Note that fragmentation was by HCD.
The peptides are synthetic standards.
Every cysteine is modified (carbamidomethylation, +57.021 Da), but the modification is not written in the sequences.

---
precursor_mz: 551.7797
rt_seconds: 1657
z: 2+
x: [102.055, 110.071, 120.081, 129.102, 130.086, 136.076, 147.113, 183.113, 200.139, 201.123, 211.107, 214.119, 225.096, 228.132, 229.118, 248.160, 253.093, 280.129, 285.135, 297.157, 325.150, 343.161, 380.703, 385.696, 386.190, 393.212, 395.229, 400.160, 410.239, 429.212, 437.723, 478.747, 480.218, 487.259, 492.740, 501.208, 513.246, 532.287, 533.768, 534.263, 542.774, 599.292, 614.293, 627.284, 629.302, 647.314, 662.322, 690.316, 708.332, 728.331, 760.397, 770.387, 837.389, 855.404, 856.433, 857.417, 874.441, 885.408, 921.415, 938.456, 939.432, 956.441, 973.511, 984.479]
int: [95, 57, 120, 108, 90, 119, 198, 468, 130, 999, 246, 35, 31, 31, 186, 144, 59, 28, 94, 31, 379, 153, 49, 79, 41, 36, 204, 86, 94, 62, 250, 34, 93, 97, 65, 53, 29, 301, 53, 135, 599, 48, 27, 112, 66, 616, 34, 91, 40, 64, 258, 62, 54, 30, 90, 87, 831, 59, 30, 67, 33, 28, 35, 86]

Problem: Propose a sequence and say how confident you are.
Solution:
- EVNIDHFTK (confidence 99%)

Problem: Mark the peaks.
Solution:
102.055  a1
110.071  imm. H
120.081  imm. F
129.102  y1-H2O
130.086  y1-NH3
147.113  y1
200.139  int NI-CO
201.123  a2
211.107  b2-H2O
214.119  int VN
225.096  int DH-CO
228.132  int NI
229.118  b2
248.160  y2
253.093  int DH
285.135  int HF
325.150  b3-H2O
343.161  b3
380.703  y6++
395.229  y3
400.160  int DHF
429.212  y7-NH3++
437.723  y7++
478.747  y8-NH3++
480.218  int NIDH
487.259  y8++
501.208  int DHFT
513.246  int IDHF
532.287  y4
542.774  precursor-H2O++
629.302  y5-H2O
647.314  y5
690.316  b6-H2O
708.332  b6
760.397  y6
837.389  b7-H2O
855.404  b7
856.433  y7-H2O
857.417  y7-NH3
874.441  y7
956.441  b8
973.511  y8

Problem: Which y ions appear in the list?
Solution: y1, y2, y3, y4, y5, y6, y7 and y8.

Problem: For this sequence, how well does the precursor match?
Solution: The deviation from the calculated m/z of 551.7800 is -0.6 ppm.